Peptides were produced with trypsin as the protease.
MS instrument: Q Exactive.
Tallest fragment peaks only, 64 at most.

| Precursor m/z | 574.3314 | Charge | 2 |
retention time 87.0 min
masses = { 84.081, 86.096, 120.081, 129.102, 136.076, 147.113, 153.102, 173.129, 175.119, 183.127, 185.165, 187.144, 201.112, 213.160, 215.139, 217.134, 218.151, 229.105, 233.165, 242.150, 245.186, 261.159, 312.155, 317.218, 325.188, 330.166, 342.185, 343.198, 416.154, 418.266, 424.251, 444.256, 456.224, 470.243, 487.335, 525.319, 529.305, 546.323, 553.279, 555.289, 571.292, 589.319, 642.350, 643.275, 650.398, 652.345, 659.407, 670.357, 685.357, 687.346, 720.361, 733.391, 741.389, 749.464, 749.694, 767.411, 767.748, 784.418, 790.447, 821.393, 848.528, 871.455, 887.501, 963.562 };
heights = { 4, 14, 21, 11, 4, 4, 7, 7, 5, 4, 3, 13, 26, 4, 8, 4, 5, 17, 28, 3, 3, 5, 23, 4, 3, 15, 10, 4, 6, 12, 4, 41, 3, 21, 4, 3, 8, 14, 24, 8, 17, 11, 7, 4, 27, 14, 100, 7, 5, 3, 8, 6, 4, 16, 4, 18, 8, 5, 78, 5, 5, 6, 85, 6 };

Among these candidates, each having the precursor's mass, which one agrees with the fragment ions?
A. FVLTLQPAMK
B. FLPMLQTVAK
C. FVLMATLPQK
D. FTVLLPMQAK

B

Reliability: firm
Ions assigned:
mz,ion
147.113,y1
218.151,y2
317.218,y3
418.266,y4
546.323,y5
659.407,y6
790.447,y7
887.501,y8
444.256,y8++
261.159,b2
129.102,y1-H2O
233.165,a2
242.150,int LQ
325.188,int LQT-H2O
342.185,int LPM
343.198,int LQT
470.243,int PMLQ
571.292,int PMLQT
670.357,int PMLQTV
84.081,imm. K-NH3
86.096,imm. L/I
120.081,imm. F